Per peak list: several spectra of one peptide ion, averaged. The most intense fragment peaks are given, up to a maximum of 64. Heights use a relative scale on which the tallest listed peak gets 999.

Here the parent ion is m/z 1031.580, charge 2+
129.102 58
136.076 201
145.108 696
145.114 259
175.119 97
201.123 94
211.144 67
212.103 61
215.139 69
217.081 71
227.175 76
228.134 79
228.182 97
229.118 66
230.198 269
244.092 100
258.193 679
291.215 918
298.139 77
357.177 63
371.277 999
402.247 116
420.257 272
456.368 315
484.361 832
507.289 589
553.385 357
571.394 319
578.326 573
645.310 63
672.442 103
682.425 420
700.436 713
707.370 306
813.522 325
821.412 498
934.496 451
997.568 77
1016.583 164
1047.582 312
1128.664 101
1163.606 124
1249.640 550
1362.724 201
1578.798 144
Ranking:
1. (itraq4)-ILLSEISDILNEASEK(itraq4) - near certain, 99%
PTMs: an iTRAQ 4-plex tag on the N-terminus and an iTRAQ 4-plex tag on K16
Backbone bonds with an ion: 14 of 15
Ion assignments: 145.11 (intact tag); 201.12 (internal LS); 217.08 (internal SE); 227.18 (internal LL); 228.13 (internal LN); 229.12 (internal DI); 230.20 (a(1)); 244.09 (internal NE); 258.19 (b(1)); 291.22 (y(1)); 357.18 (internal LNE); 371.28 (b(2)); 402.25 (y(2)-H2O); 420.26 (y(2)); 456.37 (a(3)); 484.36 (b(3)); 507.29 (y(3)); 553.39 (b(4)-H2O); 571.39 (b(4)); 578.33 (y(4)); 672.44 (a(5)); 682.43 (b(5)-H2O); 700.44 (b(5)); 707.37 (y(5)); 813.52 (b(6)); 821.41 (y(6)); 934.50 (y(7)); 997.57 (b(8)-H2O); 1047.58 (y(8)); 1128.66 (b(9)); 1249.64 (y(10)); 1362.72 (y(11)); 1578.80 (y(13))

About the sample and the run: The sample was sourced from Plasmodium falciparum. Frag. method: HCD.